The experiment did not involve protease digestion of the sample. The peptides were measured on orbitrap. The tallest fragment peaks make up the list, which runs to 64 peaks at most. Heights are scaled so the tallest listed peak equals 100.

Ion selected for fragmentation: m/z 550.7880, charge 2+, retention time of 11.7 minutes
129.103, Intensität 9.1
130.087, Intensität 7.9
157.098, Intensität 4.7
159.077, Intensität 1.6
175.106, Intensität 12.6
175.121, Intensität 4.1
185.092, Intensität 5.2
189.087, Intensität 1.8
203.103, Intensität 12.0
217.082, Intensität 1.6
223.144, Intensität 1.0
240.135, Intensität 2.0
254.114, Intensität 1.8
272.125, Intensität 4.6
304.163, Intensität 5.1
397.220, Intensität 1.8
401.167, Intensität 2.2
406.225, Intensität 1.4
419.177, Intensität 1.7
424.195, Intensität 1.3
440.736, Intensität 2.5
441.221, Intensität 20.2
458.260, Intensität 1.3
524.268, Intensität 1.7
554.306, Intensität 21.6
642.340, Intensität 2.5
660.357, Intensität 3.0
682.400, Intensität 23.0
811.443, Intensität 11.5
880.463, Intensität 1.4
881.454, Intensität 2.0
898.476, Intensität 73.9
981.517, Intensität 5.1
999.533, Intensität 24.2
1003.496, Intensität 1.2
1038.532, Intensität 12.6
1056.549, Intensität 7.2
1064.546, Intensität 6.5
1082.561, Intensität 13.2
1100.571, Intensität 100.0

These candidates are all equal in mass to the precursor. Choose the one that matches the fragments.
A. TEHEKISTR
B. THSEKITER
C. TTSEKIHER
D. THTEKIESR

Answer: C
Count the b and y ions that match: 2 for A, 3 for B, 12 for C and 2 for D.

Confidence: confident, 99%
Fragment assignments:
a2 175.106
y1 175.121
b2-H2O 185.092
TS internal 189.087
b2 203.103
SE internal 217.082
b3-H2O 272.125
y2 304.163
y6-H2O^2 397.220
b4-H2O 401.167
y6^2 406.225
b4 419.177
y3-NH3 424.195
y7-H2O^2 440.736
y3 441.221
SEKI internal 458.260
y4 554.306
b6 660.357
y5 682.400
y6 811.443
y7-H2O 880.463
y7-NH3 881.454
y7 898.476
y8-H2O 981.517
y8 999.533
prec 1100.571